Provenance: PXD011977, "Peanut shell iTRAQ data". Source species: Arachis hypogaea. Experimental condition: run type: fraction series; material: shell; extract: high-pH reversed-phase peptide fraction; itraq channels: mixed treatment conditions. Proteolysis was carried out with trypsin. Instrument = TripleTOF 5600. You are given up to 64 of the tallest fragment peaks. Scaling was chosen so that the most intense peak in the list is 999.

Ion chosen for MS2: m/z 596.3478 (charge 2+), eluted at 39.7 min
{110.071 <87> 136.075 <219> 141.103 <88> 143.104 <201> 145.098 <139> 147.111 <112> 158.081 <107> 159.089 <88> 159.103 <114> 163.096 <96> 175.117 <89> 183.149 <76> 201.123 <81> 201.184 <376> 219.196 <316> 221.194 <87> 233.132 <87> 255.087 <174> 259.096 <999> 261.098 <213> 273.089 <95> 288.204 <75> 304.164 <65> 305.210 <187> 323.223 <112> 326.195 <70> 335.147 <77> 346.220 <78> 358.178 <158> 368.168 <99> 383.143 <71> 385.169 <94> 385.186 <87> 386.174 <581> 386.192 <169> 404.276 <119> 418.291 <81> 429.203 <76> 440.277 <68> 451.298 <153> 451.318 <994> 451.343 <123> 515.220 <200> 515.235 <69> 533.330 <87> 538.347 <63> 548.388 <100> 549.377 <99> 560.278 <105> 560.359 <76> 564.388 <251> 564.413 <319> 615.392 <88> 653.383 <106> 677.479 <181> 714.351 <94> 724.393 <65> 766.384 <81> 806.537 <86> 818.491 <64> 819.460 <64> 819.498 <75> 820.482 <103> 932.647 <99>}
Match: (ac)-SQQELLK(itraq8)
Certainty: fairly confident, 95%
Mods: acetylation on the N-terminus and an iTRAQ 8-plex tag on K7
Monoisotopic mass: 1190.6814 Da
Matched intensity: 27%
Backbone bonds with an ion: 4 of 6
Fragment annotation: a3 at 358.178, b3-H2O at 368.168, b3 at 386.174, y1 at 451.318, b4 at 515.220, y2 at 564.413, y3 at 677.479, y4 at 806.537